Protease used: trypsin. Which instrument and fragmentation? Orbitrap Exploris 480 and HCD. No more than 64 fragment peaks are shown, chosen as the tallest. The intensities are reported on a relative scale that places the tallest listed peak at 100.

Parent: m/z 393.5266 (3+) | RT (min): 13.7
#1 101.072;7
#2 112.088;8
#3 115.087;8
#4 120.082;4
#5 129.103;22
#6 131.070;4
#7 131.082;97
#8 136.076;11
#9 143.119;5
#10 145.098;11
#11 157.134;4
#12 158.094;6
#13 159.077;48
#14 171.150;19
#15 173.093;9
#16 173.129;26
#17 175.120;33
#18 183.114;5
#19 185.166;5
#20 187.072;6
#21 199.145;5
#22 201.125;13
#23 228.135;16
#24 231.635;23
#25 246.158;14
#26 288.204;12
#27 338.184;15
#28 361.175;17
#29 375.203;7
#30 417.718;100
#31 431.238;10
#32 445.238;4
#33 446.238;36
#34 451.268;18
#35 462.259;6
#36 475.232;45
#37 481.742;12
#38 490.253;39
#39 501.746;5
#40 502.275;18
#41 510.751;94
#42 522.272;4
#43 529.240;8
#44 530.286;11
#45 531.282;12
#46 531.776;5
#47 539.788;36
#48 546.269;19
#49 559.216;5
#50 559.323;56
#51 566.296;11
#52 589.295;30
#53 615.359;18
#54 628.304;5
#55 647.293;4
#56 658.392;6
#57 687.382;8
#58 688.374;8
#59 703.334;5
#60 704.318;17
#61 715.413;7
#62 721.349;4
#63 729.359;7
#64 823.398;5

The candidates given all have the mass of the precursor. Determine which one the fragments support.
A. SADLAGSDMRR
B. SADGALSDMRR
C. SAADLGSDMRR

(C)

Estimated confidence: 0.99
Peak annotations:
175.120 → y1
462.259 → y3
231.635 → y3²⁺
721.349 → y6
361.175 → y6²⁺
417.718 → y7²⁺
475.232 → y8²⁺
510.751 → y9²⁺
546.269 → y10²⁺
159.077 → b2
158.094 → y1-NH3
445.238 → y3-NH3
647.293 → y5-NH3
703.334 → y6-H2O
704.318 → y6-NH3
501.746 → y9-H2O²⁺
131.082 → a2
187.072 → int AD
112.088 → immonium R-NH3
Likely co-fragmented peptide: TVREQDLYR/3 at m/z 393.88, with b2 201.125, y2 338.184, y3 451.268, y4 566.296, b6 729.359, y6 823.398